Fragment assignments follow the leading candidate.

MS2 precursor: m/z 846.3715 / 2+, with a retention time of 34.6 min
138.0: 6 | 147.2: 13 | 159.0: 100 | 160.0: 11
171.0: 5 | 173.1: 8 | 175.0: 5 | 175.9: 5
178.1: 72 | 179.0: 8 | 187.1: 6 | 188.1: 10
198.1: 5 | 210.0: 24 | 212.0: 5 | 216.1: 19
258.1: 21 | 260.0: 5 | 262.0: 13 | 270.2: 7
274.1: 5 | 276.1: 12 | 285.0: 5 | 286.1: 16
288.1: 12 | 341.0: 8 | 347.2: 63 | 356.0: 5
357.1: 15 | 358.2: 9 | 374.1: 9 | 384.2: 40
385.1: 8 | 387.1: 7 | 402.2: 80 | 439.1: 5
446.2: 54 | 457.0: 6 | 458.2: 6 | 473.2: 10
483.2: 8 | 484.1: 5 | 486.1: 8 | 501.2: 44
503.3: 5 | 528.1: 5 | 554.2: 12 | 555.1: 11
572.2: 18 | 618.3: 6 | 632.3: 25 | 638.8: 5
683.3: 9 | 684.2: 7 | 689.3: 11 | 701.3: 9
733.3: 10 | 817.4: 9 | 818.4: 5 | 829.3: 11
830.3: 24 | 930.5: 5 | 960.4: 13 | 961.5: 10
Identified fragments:
b2: 173.1
y1: 175.0
a3: 274.1
y4: 503.3
y5: 618.3
y6: 689.3
y7: 817.4
y7 M+1: 818.4
y8: 930.5
Candidate peptides:
1) DGEDDDDIKADITNR: 90%
Modifications: none
Calculated monoisotopic mass: 1690.7282 Da
Precursor error: +0.1 ppm
Share of listed intensity explained: 6%
Bonds covered: 7 of 14
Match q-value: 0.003
Precursor neutral mass: 1690.728 Da

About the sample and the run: Peptides were produced with trypsin as the protease. Fragmentation: HCD. Low-resolution MS/MS; allow 0.5 m/z on fragment masses.